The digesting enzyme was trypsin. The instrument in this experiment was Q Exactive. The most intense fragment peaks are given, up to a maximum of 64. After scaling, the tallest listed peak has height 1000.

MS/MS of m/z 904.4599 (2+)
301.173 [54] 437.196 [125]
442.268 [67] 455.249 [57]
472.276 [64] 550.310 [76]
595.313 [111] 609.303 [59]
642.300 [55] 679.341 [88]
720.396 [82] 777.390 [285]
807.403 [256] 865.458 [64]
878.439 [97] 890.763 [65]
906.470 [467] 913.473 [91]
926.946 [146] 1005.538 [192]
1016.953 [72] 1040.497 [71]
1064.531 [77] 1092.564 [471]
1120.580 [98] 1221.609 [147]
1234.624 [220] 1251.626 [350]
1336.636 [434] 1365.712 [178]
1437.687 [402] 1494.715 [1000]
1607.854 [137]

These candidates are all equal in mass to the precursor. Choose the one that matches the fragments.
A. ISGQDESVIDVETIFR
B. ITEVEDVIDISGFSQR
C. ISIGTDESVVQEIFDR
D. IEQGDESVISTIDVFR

The answer is C.

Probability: 99%
What each peak is:
b5	472.276
y5	679.341
y6	807.403
y7	906.470
y8	1005.538
y9	1092.564
y10	1221.609
y11	1336.636
y12	1437.687
y13	1494.715